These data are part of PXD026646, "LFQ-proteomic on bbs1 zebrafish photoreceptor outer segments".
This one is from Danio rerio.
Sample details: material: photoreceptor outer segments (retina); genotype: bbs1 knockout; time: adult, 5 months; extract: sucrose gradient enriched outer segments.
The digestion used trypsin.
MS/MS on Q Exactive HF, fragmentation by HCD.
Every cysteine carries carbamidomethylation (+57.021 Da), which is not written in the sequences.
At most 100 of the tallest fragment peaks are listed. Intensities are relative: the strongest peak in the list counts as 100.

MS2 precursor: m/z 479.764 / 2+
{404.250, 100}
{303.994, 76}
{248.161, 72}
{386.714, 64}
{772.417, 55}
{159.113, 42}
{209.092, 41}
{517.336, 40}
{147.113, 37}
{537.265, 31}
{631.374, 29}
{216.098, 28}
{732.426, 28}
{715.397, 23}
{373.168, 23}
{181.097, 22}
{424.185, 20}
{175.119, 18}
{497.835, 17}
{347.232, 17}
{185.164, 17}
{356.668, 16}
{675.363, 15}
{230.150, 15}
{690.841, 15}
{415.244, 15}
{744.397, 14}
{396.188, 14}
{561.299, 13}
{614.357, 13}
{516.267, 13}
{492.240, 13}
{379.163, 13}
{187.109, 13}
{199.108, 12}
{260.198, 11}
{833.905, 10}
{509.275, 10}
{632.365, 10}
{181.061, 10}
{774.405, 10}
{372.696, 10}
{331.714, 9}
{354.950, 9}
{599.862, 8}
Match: EPTNIGVTK (prob. 0.99)
Mods: none | Molecular formula: C41H71N11O15 | Matched intensity: 48% | Backbone bonds with an ion: 8 of 8 | Precursor neutral mass: 957.513 Da
Marked peaks: 147.113 [y1], 248.161 [y2], 347.232 [y3], 404.250 [y4], 517.336 [y5], 631.374 [y6], 732.426 [y7], 415.244 [y8²⁺], 230.150 [y2-H2O], 614.357 [y6-NH3], 715.397 [y7-NH3], 209.092 [b2-H2O], 424.185 [b4-H2O], 537.265 [b5-H2O], 199.108 [a2], 216.098 [int. TN]